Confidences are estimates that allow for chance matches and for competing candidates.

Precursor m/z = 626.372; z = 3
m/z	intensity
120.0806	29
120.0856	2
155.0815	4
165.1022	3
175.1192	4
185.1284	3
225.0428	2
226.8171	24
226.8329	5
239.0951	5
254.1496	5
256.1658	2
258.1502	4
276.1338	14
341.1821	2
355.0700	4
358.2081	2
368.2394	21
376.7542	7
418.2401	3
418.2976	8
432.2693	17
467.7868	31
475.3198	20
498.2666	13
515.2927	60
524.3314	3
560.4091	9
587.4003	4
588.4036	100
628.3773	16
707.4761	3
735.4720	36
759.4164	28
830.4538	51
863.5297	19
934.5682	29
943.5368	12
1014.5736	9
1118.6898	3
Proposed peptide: [TMTpro]-LGLFQAIAMIPGVSR
Reliability: very strong
Mods: a TMTpro tag on the N-terminus
Theoretical neutral mass: 1876.0929 Da
Cleavages seen: 12 of 14
Protein's organism: Bdellovibrio bacteriovorus
Observed mass: 1876.094 Da
Peak identities:
120.0806	29	imm. F
120.0856	2	unknown
155.0815	4	PG internal
165.1022	3	unknown
175.1192	4	y1
185.1284	3	AI internal
225.0428	2	unknown
226.8171	24	unknown
226.8329	5	unknown
239.0951	5	unknown
254.1496	5	PGV internal
256.1658	2	AIA internal
258.1502	4	y5(2+)
276.1338	14	FQ internal
341.1821	2	PGVS internal
355.0700	4	unknown
358.2081	2	unknown
368.2394	21	unknown
376.7542	7	unknown
418.2401	3	y4
418.2976	8	b1
432.2693	17	unknown
467.7868	31	unknown
475.3198	20	b2
498.2666	13	y5-NH3
515.2927	60	y5
524.3314	3	unknown
560.4091	9	a3
587.4003	4	unknown
588.4036	100	b3
628.3773	16	y6
707.4761	3	a4
735.4720	36	b4
759.4164	28	y7
830.4538	51	y8
863.5297	19	b5
934.5682	29	b6
943.5368	12	y9
1014.5736	9	y10
1118.6898	3	b8

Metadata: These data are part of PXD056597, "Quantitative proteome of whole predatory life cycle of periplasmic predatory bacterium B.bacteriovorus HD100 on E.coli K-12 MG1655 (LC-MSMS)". The sample originates from Bdellovibrio bacteriovorus HD100. Sample conditions: strain: HD100 and K-12 MG1655; material: cell pellet; genotype: wild type; medium: Ca/HEPES buffer. enzyme=trypsin. Measurements were performed with Orbitrap Fusion Lumos as the instrument.